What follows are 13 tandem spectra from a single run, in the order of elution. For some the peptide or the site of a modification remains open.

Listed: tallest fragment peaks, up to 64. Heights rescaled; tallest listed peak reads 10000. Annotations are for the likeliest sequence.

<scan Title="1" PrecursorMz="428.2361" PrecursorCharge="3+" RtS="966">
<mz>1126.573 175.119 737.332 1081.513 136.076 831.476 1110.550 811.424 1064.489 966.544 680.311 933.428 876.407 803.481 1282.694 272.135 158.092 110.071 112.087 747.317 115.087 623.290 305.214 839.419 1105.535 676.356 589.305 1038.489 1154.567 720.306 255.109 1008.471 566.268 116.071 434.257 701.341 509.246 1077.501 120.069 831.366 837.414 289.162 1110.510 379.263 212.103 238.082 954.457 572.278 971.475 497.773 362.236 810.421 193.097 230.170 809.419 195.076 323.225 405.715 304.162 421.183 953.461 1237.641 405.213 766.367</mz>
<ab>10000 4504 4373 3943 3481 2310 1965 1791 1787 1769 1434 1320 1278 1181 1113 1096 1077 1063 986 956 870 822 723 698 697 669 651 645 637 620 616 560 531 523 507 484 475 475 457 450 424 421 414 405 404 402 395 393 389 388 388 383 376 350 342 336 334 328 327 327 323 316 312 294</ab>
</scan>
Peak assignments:
112.087 → R-NH3 immonium
136.076 → Y immonium
158.092 → y1-NH3+
175.119 → y1+
272.135 → y2-NH3+
289.162 → y2+
305.214 → cleaved tag
362.236 → b1+
497.773 → b8++
509.246 → y4+
566.268 → y5+
623.290 → y6+
680.311 → y7+
720.306 → y8-NH3+
737.332 → y8+
803.481 → a7+
831.476 → b7+
1282.694 → precursor+
Peptide matches:
- [+304.2071]-GR[+28.0313]GGGGGYNR (90%)
Molecular formula: C47[13C]7H88N18[15N]2O16
Share of listed intensity explained: 38%
Residues the ladder does not order: none

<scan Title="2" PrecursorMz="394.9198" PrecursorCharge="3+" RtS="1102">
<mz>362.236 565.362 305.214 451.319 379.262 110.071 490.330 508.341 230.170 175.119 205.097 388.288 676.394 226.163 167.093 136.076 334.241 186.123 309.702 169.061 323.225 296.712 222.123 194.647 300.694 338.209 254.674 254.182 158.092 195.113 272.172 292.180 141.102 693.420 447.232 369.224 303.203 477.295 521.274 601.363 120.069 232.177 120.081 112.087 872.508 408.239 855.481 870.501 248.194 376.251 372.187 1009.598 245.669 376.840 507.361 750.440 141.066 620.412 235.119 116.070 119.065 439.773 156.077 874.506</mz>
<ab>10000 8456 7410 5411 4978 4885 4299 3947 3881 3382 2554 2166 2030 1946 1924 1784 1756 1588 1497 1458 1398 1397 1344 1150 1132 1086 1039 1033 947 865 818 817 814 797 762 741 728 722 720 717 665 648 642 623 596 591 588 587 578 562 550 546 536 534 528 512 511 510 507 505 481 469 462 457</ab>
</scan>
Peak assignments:
226.163 → y1++
245.669 → b2++
254.674 → y2++
300.694 → b4-H2O++
305.214 → cleaved tag
309.702 → b4++
338.209 → b5++
451.319 → y1+
490.330 → b2+
508.341 → y2+
565.362 → y3+
601.363 → b4-NH3+
676.394 → y5-NH3+
693.420 → y5+
750.440 → y6+
Peptide matches:
- K[+304.2071]GGAGGK[+304.2071] (40%)

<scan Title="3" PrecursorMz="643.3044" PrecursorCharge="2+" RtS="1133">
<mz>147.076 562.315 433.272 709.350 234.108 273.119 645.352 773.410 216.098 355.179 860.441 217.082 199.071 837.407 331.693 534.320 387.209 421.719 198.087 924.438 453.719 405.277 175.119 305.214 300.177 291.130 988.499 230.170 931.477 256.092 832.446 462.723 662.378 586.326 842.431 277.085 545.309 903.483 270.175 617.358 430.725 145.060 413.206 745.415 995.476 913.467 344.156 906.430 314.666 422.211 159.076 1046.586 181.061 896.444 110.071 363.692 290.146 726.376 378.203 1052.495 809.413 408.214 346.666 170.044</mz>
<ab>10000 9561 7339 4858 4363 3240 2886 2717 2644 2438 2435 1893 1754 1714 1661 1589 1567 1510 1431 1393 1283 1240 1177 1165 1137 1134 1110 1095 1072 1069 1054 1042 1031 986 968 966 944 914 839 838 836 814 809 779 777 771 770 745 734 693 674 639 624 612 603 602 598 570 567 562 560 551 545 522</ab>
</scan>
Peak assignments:
145.060 → internal GS
147.076 → y1+
159.076 → internal SA
216.098 → y2-H2O+
217.082 → y2-NH3+
234.108 → y2+
273.119 → y3-H2O+
277.085 → internal EM[+15.9949]
291.130 → y3+
305.214 → cleaved tag
344.156 → y4-H2O+
405.277 → a1+
433.272 → b1+
534.320 → a2+
562.315 → b2+
645.352 → b3-CH4SO+
709.350 → b3+
773.410 → b4-CH4SO+
809.413 → a4+
837.407 → b4+
860.441 → b5-CH4SO+
896.444 → a5+
906.430 → b5-H2O+
924.438 → b5+
931.477 → b6-CH4SO+
988.499 → b7-CH4SO+
995.476 → b6+
1052.495 → b7+
Peptide matches:
- [+304.2071]-QEM[+15.9949]QSAGSQ (99%)
Molecular formula: C44[13C]7H85N13[15N]2O21S
Share of listed intensity explained: 66%
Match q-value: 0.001
Organism: Mus musculus
Residues the ladder does not order: none

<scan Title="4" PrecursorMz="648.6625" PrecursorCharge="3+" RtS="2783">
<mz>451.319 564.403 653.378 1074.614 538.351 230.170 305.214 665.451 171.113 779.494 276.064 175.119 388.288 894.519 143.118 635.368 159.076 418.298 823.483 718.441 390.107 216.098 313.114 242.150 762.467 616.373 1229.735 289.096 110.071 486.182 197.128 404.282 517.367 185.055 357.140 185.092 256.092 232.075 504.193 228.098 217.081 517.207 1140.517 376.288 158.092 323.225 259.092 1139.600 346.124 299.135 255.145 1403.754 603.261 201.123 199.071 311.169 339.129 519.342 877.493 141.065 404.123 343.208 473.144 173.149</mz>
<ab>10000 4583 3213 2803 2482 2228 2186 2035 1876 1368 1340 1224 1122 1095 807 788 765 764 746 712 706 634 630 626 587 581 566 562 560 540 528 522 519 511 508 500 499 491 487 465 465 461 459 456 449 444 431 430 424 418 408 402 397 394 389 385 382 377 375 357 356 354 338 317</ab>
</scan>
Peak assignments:
141.065 → b2-H2O+
159.076 → b2+
228.098 → b3-H2O+
305.214 → cleaved tag
346.124 → internal SEE
357.140 → b4-H2O+
451.319 → y1+
486.182 → b5-H2O+
504.193 → b5+
538.351 → y2+
603.261 → b6+
635.368 → y3-H2O+
653.378 → y3+
823.483 → y5+
Peptide matches:
- TGSEEVTSQTTGIDSK[+304.2071] (90%)
Molecular formula: C73[13C]7H135N19[15N]2O34
Share of listed intensity explained: 37%
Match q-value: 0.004
Organism: Mus musculus
Residues the ladder does not order: T1-G2, S3-E5, T7-T11, G12-I13

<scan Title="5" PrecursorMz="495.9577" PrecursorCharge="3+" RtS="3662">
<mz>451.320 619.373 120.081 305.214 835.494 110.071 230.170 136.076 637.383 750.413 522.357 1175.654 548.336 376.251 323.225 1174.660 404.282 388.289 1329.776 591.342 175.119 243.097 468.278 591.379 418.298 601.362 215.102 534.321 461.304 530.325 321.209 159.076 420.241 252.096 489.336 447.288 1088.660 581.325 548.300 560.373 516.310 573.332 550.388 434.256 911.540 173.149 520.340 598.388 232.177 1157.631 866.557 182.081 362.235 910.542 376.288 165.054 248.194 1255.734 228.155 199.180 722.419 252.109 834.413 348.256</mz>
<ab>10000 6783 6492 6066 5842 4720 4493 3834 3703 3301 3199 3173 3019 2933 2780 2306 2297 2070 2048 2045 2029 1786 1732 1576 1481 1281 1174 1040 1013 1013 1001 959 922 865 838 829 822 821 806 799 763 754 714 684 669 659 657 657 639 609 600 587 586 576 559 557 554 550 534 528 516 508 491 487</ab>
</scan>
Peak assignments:
305.214 → cleaved tag
376.288 → a1+
404.282 → b1+
451.320 → y1+
461.304 → b2+
520.340 → a3+
522.357 → y2+
530.325 → b3-H2O+
548.336 → b3+
591.379 → a4+
601.362 → b4-H2O+
619.373 → b4+
637.383 → y3+
722.419 → a5+
750.413 → b5+
Peptide matches:
- [+304.2071]-VGSAMVN[+0.9840]AK[+304.2071] (99%)
Molecular formula: C52[13C]14H114N12[15N]4O19S
Share of listed intensity explained: 38%
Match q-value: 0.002
Organism: Mus musculus
Residues the ladder does not order: none

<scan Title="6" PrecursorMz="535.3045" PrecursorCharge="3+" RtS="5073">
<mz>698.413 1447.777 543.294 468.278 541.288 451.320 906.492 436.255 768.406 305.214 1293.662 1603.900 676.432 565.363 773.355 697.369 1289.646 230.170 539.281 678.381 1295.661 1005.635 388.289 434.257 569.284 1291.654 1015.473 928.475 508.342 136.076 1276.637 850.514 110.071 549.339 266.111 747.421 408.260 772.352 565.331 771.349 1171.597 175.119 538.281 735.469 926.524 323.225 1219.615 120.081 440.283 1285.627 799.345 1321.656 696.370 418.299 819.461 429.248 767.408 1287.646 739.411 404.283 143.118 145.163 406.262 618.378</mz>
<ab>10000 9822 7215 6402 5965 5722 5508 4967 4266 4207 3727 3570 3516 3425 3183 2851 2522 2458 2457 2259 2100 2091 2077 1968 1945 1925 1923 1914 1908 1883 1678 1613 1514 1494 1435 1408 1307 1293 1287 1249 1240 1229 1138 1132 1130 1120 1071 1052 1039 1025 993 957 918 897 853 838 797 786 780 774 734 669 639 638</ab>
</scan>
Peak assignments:
305.214 → cleaved tag
408.260 → a1+
436.255 → b1+
451.320 → y1+
549.339 → b2+
676.432 → y3+
678.381 → b3+
926.524 → y5+
928.475 → b5+
1603.900 → precursor+
Peptide matches:
- [+304.2071]-MLEIDPQK[+304.2071], carrying a sodium ion in place of a proton (+21.982 Da) at an undetermined site (40%)

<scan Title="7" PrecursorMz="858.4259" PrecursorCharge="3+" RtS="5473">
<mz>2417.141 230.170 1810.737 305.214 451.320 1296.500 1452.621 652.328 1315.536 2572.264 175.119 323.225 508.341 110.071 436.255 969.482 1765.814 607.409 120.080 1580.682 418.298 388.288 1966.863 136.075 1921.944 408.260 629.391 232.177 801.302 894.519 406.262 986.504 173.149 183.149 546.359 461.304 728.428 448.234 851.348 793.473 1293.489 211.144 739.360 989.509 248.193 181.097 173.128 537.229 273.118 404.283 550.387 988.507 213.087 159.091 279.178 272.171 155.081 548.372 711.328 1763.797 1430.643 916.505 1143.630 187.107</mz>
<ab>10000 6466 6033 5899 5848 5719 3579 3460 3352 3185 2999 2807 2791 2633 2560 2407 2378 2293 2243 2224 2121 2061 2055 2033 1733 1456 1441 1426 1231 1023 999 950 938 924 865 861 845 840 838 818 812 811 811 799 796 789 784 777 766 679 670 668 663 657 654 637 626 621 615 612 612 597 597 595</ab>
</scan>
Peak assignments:
120.080 → F immonium
305.214 → cleaved tag
408.260 → a1+
436.255 → b1+
451.320 → y1+
508.341 → y2+
607.409 → y3+
652.328 → b3+
739.360 → b4+
793.473 → y5+
894.519 → y6+
1452.621 → b10+
1580.682 → b11+
1921.944 → y15+
1966.863 → b15+
Peptide matches:
- [+304.2071]-MTDSFTEQADQVTADVGK[+304.2071] and a sodium ion in place of a proton (+21.982 Da), position not fixed by the fragments (90%)
Organism: Mus musculus

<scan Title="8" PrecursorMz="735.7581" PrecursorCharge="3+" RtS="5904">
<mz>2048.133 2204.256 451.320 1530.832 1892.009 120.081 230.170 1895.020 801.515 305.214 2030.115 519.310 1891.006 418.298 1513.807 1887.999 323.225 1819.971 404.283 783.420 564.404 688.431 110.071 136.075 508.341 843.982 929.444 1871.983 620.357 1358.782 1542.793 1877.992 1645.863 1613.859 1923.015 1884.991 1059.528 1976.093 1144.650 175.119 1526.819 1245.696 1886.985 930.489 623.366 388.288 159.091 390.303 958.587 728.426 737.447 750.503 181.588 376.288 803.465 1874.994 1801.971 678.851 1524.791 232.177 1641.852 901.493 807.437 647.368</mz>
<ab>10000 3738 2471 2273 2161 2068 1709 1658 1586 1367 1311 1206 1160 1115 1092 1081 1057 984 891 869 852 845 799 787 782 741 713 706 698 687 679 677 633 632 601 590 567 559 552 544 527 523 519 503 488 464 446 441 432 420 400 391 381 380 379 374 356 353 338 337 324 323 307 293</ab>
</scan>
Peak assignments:
305.214 → cleaved tag
376.288 → a1+
404.283 → b1+
451.320 → y1+
519.310 → b2+
564.404 → y2+
647.368 → b3+
750.503 → y4+
843.982 → y13++
901.493 → y14++
1144.650 → y8+
1245.696 → y9+
1358.782 → y10+
1524.791 → b12-H2O+
1542.793 → b12+
1613.859 → a13+
1641.852 → b13+
1801.971 → y14+
Peptide matches:
- [+304.2071]-VDQSILTGESVSVIK[+304.2071] and a sodium ion in place of a proton (+21.982 Da), position not fixed by the fragments (90%)

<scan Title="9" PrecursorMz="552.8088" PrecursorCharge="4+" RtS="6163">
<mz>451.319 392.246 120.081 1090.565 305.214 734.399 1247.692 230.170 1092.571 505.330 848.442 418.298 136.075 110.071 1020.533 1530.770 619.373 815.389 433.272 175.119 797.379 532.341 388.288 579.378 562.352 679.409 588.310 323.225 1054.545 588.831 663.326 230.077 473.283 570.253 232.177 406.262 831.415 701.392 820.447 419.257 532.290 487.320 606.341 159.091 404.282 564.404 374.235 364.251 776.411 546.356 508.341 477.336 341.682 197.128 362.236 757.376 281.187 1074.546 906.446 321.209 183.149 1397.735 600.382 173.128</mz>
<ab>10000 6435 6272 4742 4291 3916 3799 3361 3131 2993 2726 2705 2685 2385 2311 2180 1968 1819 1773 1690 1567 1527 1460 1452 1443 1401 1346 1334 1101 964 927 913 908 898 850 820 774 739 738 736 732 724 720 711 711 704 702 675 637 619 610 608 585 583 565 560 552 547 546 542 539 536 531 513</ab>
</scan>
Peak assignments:
120.081 → F immonium
230.077 → internal ND
305.214 → cleaved tag
364.251 → a1+
392.246 → b1+
451.319 → y1+
477.336 → a2+
487.320 → b2-H2O+
505.330 → b2+
532.290 → y6++
562.352 → y2-NH3+
579.378 → y2+
588.831 → y7++
619.373 → b3+
734.399 → b4+
820.447 → a5+
831.415 → b5-NH3+
848.442 → b5+
1247.692 → y8+
1530.770 → b11+
Peptide matches:
- [+304.2071]-SINDNIAIFTDVQK[+304.2071] with a sodium ion in place of a proton (+21.982 Da) (unlocalised) (90%)
Organism: Mus musculus

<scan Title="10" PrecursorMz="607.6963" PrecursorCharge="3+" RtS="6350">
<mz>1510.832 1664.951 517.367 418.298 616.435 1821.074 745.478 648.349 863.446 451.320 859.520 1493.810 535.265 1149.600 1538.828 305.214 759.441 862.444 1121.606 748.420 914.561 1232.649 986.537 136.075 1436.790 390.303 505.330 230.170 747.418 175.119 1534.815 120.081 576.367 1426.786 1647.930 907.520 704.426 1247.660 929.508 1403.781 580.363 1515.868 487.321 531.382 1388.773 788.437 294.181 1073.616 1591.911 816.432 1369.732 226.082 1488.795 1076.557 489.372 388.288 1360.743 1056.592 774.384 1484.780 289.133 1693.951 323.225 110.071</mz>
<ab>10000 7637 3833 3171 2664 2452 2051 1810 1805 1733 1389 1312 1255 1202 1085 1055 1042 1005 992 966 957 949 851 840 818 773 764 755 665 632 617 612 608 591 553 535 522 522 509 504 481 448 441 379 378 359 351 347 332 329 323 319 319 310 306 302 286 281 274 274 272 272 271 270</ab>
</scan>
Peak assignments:
120.081 → F immonium
305.214 → cleaved tag
390.303 → a1+
418.298 → b1+
451.320 → y1+
531.382 → b2+
929.508 → b5+
1403.781 → y9+
1821.074 → precursor+
Peptide matches:
- [+304.2071]-LLFNDVQTLK[+304.2071] with a sodium ion in place of a proton (+21.982 Da) (unlocalised) (25%)

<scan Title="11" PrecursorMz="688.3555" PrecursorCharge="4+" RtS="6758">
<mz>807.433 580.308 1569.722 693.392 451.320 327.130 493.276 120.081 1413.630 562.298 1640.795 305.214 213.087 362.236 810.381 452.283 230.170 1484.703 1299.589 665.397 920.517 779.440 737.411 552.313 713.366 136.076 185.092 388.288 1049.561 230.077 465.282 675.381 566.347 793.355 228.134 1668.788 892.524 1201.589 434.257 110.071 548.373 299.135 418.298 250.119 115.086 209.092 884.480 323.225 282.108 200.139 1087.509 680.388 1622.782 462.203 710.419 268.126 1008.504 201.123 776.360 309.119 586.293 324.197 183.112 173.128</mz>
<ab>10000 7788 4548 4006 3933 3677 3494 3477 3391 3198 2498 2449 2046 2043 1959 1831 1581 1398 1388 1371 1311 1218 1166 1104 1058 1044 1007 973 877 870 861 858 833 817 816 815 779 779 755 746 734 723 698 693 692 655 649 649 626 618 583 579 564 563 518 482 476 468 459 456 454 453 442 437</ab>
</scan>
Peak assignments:
120.081 → F immonium
173.128 → internal SL-CO
183.112 → internal SL-H2O
200.139 → internal LN-CO
201.123 → internal SL
228.134 → internal LN
230.077 → internal ND
305.214 → cleaved tag
362.236 → b1+
451.320 → y1+
465.282 → a2+
493.276 → b2+
552.313 → a3+
562.298 → b3-H2O+
566.347 → y2+
580.308 → b3+
665.397 → a4+
675.381 → b4-H2O+
680.388 → y3+
693.392 → b4+
737.411 → y4+
779.440 → a5+
807.433 → b5+
884.480 → y5+
892.524 → a6+
920.517 → b6+
1049.561 → b7+
1299.589 → b9+
1413.630 → b10+
1569.722 → b12+
1640.795 → a13+
1668.788 → b13+
Peptide matches:
- [+304.2071]-GMSLNLEPDNVGVVVFGNDK[+304.2071], carrying a calcium ion in place of two protons (+37.947 Da) at an undetermined site (90%)
Organism: Mus musculus

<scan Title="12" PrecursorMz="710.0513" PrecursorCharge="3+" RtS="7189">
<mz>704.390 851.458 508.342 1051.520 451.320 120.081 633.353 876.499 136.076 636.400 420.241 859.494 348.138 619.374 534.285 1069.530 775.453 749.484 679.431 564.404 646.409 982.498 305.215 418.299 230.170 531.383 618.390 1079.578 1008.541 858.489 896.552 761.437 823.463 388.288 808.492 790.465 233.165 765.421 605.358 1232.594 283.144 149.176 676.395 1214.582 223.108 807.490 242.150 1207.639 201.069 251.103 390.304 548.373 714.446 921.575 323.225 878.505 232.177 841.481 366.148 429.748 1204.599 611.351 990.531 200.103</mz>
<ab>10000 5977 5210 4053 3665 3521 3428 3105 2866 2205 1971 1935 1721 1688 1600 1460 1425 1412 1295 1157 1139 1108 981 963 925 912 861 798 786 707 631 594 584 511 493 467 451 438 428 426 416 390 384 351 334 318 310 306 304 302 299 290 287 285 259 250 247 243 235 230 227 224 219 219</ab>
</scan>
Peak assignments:
120.081 → F immonium
136.076 → Y immonium
223.108 → internal SY-CO
242.150 → internal LQ
251.103 → internal SY
305.215 → cleaved tag
348.138 → internal FMS-H2O
366.148 → internal FMS
420.241 → b1+
451.320 → y1+
508.342 → y2+
534.285 → b2+
605.358 → a3+
618.390 → y3-H2O+
619.374 → y3-NH3+
633.353 → b3+
636.400 → y3+
676.395 → a4+
704.390 → b4+
749.484 → y4+
823.463 → a5+
851.458 → b5+
896.552 → y5+
982.498 → b6+
1051.520 → b7-H2O+
1069.530 → b7+
1204.599 → a8+
1214.582 → b8-H2O+
1232.594 → b8+
Peptide matches:
- [+304.2071]-N[+0.9840]NVAFMSYFLQGK[+304.2071] (98%)
Molecular formula: C86[13C]14H152N18[15N]4O26S
Share of listed intensity explained: 72%
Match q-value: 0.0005
Organism: Mus musculus
Residues the ladder does not order: none

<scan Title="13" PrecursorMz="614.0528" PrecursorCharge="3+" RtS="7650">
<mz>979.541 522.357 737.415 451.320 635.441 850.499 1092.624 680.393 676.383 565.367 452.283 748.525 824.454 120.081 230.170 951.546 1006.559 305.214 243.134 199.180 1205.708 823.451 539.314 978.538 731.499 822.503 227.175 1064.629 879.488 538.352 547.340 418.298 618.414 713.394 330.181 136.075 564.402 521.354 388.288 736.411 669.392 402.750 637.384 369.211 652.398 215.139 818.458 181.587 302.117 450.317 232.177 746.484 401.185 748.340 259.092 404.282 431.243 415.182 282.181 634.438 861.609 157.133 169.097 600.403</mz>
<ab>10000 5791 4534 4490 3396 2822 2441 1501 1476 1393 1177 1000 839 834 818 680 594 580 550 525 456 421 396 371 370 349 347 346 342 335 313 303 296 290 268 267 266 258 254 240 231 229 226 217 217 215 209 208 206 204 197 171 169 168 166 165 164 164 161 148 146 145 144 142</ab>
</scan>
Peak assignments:
120.081 → F immonium
199.180 → internal IL-CO
215.139 → internal LE-CO
227.175 → internal IL
243.134 → internal LE
305.214 → cleaved tag
415.182 → internal N[+0.9840]GLE
451.320 → y1+
452.283 → b1+
522.357 → y2+
565.367 → b2+
618.414 → y3-NH3+
635.441 → y3+
652.398 → a3+
680.393 → b3+
731.499 → y4-NH3+
737.415 → b4+
748.525 → y4+
822.503 → a5+
850.499 → b5+
861.609 → y5+
951.546 → a6+
979.541 → b6+
1064.629 → a7+
1092.624 → b7+
1205.708 → b8+
Peptide matches:
- [+304.2071]-FLN[+0.9840]GLEILLAK[+304.2071] (99%)
Molecular formula: C75[13C]14H148N14[15N]4O22
Share of listed intensity explained: 79%
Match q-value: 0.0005
Organism: Mus musculus
Residues the ladder does not order: none

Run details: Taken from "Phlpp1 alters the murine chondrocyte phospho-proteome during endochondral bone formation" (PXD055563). Biological source: Mus musculus. Sample conditions: material: chondrocytes; extract: total protein (unenriched); fraction: 07. Protease used: trypsin. The spectra were recorded on Orbitrap Fusion Lumos.